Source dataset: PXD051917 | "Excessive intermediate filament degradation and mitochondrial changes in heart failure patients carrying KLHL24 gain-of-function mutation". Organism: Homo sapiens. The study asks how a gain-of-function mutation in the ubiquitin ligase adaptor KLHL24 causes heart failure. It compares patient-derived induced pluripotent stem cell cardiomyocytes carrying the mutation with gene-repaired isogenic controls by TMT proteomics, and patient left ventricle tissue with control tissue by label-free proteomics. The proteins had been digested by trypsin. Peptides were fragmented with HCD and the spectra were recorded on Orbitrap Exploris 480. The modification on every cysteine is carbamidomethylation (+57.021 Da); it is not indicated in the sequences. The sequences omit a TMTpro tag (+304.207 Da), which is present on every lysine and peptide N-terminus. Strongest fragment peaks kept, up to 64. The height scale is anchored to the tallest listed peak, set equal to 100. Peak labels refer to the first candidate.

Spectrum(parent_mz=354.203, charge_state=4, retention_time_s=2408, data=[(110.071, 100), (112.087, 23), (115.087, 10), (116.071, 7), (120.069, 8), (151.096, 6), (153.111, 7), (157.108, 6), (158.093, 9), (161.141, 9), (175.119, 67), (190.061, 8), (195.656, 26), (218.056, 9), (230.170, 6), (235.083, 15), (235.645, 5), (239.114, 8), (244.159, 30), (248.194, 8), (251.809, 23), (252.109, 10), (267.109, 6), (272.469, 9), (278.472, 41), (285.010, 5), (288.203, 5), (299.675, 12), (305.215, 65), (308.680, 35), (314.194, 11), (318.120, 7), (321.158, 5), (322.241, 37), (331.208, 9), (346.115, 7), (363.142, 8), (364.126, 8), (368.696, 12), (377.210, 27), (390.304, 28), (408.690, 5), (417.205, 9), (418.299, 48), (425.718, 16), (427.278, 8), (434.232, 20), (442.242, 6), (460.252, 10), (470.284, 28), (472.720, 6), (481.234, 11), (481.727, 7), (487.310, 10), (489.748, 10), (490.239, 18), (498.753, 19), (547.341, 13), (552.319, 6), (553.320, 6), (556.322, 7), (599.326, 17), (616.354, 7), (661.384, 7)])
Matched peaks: [(175.12, "y1+ +R"), (487.31, "y4+ +GVR"), (244.16, "y4++"), (616.35, "y5+ +E"), (308.68, "y5++"), (377.21, "y6++ +H"), (251.81, "y6+++"), (434.23, "y7++ +N"), (498.75, "y8++ +E"), (418.30, "b1+ +I"), (547.34, "b2+ +E"), (661.38, "b3+ +N"), (157.11, "y1-H2O+"), (158.09, "y1-NH3+"), (314.19, "y2-NH3+"), (470.28, "y4-NH3+"), (235.65, "y4-NH3++"), (599.33, "y5-NH3+"), (299.68, "y5-H2O++"), (368.70, "y6-NH3++"), (425.72, "y7-NH3++"), (489.75, "y8-H2O++"), (490.24, "y8-NH3++"), (390.30, "a1+"), (239.11, "int(HE-CO)"), (252.11, "int(NH)"), (267.11, "int(HE)"), (442.24, "int(EGVR)"), (110.07, "imm H"), (112.09, "imm R-NH3"), (305.22, "intact tag")]
Assignment: IENHEGVRR
Estimated confidence: almost certain, 99%
Other possibilities: n/a
Modified residues: only the fixed ones; Formula: C53[13C]7H101N19[15N]2O18; Calculated mass: 1412.7809 Da; Intensity explained: 68%; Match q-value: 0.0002; Order taken from the database: G6-R8